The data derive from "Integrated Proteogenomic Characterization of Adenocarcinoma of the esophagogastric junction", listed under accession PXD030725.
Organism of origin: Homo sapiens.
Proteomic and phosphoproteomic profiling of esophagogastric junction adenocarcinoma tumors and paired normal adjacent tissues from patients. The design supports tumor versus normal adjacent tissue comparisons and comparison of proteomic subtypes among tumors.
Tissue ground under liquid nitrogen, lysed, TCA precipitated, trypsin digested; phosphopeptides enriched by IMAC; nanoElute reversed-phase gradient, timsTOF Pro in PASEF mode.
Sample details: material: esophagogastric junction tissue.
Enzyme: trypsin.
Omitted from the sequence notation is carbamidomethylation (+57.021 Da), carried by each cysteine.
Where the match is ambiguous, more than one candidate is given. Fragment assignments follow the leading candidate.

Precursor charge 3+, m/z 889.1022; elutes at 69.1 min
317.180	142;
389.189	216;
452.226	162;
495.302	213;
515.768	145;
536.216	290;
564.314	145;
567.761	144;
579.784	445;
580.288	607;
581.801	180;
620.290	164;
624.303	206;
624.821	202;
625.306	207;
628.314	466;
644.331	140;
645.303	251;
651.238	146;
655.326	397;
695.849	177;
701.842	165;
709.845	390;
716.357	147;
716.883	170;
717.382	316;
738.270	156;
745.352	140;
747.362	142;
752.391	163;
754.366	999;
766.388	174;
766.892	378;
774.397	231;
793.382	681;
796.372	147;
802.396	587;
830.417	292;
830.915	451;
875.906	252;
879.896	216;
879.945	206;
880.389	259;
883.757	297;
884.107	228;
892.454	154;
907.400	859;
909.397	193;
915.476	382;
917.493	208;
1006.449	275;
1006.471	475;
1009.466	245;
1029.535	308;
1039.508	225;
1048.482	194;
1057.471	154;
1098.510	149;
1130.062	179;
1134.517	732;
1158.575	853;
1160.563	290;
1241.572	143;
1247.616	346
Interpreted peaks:
y5	645.303
y7	907.400
y8	1006.471
y9	1134.517
y9++	567.761
y10	1247.616
y10++	624.303
y12++	754.366
y14++	875.906
b5	495.302
b6	655.326
b7	802.396
b8	915.476
b9	1029.535
b10	1158.575
b10++	579.784
b11++	628.314
b12++	709.845
b13++	766.388
b14++	830.417
b15++	879.945
b19++	1130.062
y3-H2O	389.189
y12-H2O++	745.352
internal PYLQVD	716.357
b10++ isotope	580.288
b14++ isotope	830.915
Proposed peptides:
* GRPLACFLNEPYLQVDFHTEMK	99%
Molecular formula: C120H181N31O34S2
Precursor mass error: +0.7 ppm
Intensity explained: 58%
Bonds covered: 13 of 21
Protein's organism: Homo sapiens